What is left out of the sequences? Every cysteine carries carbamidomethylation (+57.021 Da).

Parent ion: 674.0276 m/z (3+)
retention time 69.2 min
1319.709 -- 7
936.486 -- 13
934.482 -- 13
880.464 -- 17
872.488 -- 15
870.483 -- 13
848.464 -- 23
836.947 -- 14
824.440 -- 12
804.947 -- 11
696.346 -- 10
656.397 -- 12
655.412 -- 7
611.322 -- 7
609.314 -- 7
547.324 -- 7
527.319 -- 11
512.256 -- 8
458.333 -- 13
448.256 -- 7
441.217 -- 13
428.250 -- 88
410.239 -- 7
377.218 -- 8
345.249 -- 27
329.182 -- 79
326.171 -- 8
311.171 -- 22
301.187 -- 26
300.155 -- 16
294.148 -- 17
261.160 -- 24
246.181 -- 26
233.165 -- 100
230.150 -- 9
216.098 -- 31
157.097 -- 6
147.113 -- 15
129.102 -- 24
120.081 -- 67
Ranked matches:
1. FISPFGHGLKPLDVAFM(+15.99)K, 0.90
Formula: C97H146N22O23S
Theoretical neutral mass: 2019.0652 Da
Bond coverage: 8 of 17
Order taken from the database: F1-I2, P4-K10, P11-D13
Fragment ions:
1319.709 -- 7 = ?
936.486 -- 13 = y8
934.482 -- 13 = ?
880.464 -- 17 = y16++
872.488 -- 15 = y8-CH4SO
870.483 -- 13 = ?
848.464 -- 23 = y16-CH4SO++
836.947 -- 14 = y15++
824.440 -- 12 = ?
804.947 -- 11 = y15-CH4SO++
696.346 -- 10 = ?
656.397 -- 12 = ?
655.412 -- 7 = ?
611.322 -- 7 = y5
609.314 -- 7 = internal PFGHGL
547.324 -- 7 = y5-CH4SO
527.319 -- 11 = ?
512.256 -- 8 = y4
458.333 -- 13 = ?
448.256 -- 7 = y4-CH4SO
441.217 -- 13 = y3
428.250 -- 88 = ?
410.239 -- 7 = ?
377.218 -- 8 = y3-CH4SO
345.249 -- 27 = ?
329.182 -- 79 = ?
326.171 -- 8 = internal PLD
311.171 -- 22 = ?
301.187 -- 26 = ?
300.155 -- 16 = ?
294.148 -- 17 = y2
261.160 -- 24 = b2
246.181 -- 26 = ?
233.165 -- 100 = a2
230.150 -- 9 = y2-CH4SO
216.098 -- 31 = ?
157.097 -- 6 = ?
147.113 -- 15 = y1
129.102 -- 24 = y1-H2O
120.081 -- 67 = imm F

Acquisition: Organism(s): Homo sapiens. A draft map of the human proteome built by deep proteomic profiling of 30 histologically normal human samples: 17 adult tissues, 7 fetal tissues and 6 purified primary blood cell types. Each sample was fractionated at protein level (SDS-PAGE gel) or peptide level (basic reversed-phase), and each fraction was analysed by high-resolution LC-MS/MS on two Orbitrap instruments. The peptide ions were fragmented by HCD.